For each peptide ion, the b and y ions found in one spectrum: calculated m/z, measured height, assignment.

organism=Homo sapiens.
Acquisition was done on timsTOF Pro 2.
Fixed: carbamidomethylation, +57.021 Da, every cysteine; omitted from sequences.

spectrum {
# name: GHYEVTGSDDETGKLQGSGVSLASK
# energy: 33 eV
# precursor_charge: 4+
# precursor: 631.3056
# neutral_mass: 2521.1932
234.1448 <558> (y2)
305.1819 <332> (y3)
344.1585 <241> (b6^2)
358.1510 <974> (b3)
487.1936 <379> (b4)
505.2980 <715> (y5)
586.2620 <653> (b5)
587.8431 <109> (y12^2)
604.3665 <434> (y6)
616.3539 <642> (y13^2)
646.2573 <445> (b12^2)
661.3879 <412> (y7)
666.8777 <999> (y14^2)
687.3097 <576> (b6)
731.3990 <649> (y15^2)
744.3311 <631> (b7)
748.4199 <230> (y8)
788.9125 <496> (y16^2)
795.3575 <248> (b15^2)
805.4414 <365> (y9)
831.3632 <623> (b8)
846.4260 <598> (y17^2)
918.4527 <372> (y19^2)
933.5000 <368> (y10)
946.3901 <215> (b9)
1046.5841 <441> (y11)
1061.4170 <343> (b10)
1231.7004 <328> (y13)
1291.5073 <98> (b12)
1348.5288 <273> (b13)
}

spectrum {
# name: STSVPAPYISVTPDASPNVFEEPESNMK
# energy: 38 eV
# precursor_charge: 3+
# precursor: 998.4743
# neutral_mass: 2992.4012
608.2708 <999> (y5)
705.3236 <486> (y6)
710.8243 <574> (y12^2)
754.3403 <938> (y13^2)
834.3662 <888> (y7)
895.8987 <739> (y16^2)
916.4775 <596> (b9)
1039.4728 <695> (y19^2)
1102.5779 <419> (b11)
1110.4772 <624> (y9)
}

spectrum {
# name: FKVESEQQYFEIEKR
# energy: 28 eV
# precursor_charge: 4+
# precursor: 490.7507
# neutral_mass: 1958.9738
276.1707 <268> (b2)
303.2139 <289> (y2)
411.2294 <999> (y6^2)
432.2565 <180> (y3)
492.7611 <358> (y7^2)
504.2816 <334> (b4)
545.3406 <253> (y4)
556.7904 <156> (y8^2)
591.3137 <554> (b5)
674.3832 <916> (y5)
685.3409 <249> (y10^2)
720.3563 <284> (b6)
821.4516 <220> (y6)
848.4149 <407> (b7)
984.5149 <180> (y7)
}

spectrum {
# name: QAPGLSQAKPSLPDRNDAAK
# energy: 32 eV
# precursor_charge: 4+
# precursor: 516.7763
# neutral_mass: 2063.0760
404.2140 <334> (y4)
518.2569 <225> (y5)
554.2933 <374> (b6)
592.3069 <472> (y11^2)
656.3544 <95> (y12^2)
674.3580 <348> (y6)
755.9023 <999> (y14^2)
799.4183 <622> (y15^2)
886.4377 <472> (y8)
888.4554 <242> (b17^2)
1183.6066 <259> (y11)
}

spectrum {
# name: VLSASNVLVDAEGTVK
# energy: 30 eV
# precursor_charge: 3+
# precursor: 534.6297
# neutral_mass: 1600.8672
300.1918 <674> (b3)
533.2930 <999> (y5)
572.3038 <569> (b6)
671.3723 <383> (b7)
719.3570 <743> (y7)
818.4254 <401> (y8)
}

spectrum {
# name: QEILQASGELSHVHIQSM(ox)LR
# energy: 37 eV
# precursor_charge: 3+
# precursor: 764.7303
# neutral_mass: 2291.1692
258.1085 <111> (b2)
371.1925 <340> (b3)
484.2766 <183> (b4)
500.2738 <429> (y8^2)
612.3193 <999> (y10^2)
612.3351 <285> (b5)
650.3290 <274> (y5)
683.3723 <493> (b6)
761.8934 <119> (y13^2)
763.4131 <257> (y6)
765.3890 <554> (b14^2)
840.9279 <274> (y15^2)
904.9572 <296> (y16^2)
961.4993 <349> (y17^2)
1018.0413 <421> (y18^2)
1136.5994 <244> (y9)
}

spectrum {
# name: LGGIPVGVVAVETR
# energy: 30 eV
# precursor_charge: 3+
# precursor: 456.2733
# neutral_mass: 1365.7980
228.1343 <172> (b3)
276.1666 <178> (y2)
341.2183 <121> (b4)
405.2092 <278> (y3)
438.2711 <147> (b5)
504.2776 <388> (y4)
513.8007 <98> (y10^2)
537.3395 <52> (b6)
575.3148 <999> (y5)
594.3610 <224> (b7)
674.3832 <562> (y6)
693.4294 <92> (b8)
773.4516 <72> (y7)
792.4978 <50> (b9)
830.4730 <266> (y8)
863.5349 <68> (b10)
929.5414 <128> (y9)
1026.5942 <64> (y10)
}

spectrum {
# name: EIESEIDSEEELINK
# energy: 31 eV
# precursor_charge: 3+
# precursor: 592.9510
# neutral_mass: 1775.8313
243.1339 <759> (b2)
244.1656 <819> (y4^2)
261.1557 <649> (y2)
372.1765 <430> (b3)
374.2398 <649> (y3)
459.2086 <385> (b4)
481.2455 <559> (y8^2)
487.3239 <538> (y4)
588.2512 <999> (b5)
616.3665 <635> (y5)
701.3352 <302> (b6)
703.3383 <260> (y12^2)
745.4091 <489> (y6)
816.3622 <423> (b7)
874.4517 <687> (y7)
903.3942 <108> (b8)
961.4836 <298> (y8)
1076.5106 <208> (y9)
1189.5947 <458> (y10)
}

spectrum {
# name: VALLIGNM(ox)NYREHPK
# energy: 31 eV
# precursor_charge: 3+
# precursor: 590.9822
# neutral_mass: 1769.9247
284.1969 <175> (b3)
397.2809 <163> (b4)
666.3682 <174> (y5)
687.8328 <999> (y11^2)
744.3748 <282> (y12^2)
800.9169 <170> (y13^2)
}

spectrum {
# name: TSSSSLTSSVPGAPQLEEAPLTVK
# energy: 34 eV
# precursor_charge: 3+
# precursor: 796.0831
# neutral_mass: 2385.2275
246.1812 <339> (y2)
347.2289 <344> (y3)
363.1510 <192> (b4)
450.1831 <321> (b5)
460.3130 <447> (y4)
500.2897 <429> (y9^2)
557.3657 <331> (y5)
563.2672 <305> (b6)
564.3190 <408> (y10^2)
612.8453 <768> (y11^2)
628.4028 <426> (y6)
648.3639 <728> (y12^2)
664.3148 <358> (b7)
725.4010 <999> (y14^2)
751.3469 <452> (b8)
757.4454 <571> (y7)
774.9352 <429> (y15^2)
838.3788 <360> (b9)
861.9673 <294> (y17^2)
886.4880 <234> (y8)
912.4911 <371> (y18^2)
937.4473 <271> (b10)
969.0331 <29> (y19^2)
999.5721 <310> (y9)
1034.5000 <331> (b11)
1127.6306 <284> (y10)
1162.5586 <247> (b13)
1224.6835 <447> (y11)
1352.7421 <160> (y13)
}

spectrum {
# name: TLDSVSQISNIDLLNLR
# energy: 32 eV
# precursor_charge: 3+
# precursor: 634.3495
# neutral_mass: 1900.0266
330.1660 <999> (b3)
402.2459 <492> (y3)
417.1980 <605> (b4)
515.3300 <699> (y4)
516.2664 <464> (b5)
628.4141 <764> (y5)
731.3570 <685> (b7)
743.4410 <483> (y6)
843.9547 <577> (y15^2)
844.4411 <399> (b8)
856.5251 <722> (y7)
970.5680 <610> (y8)
1057.6000 <164> (y9)
1170.6841 <422> (y10)
}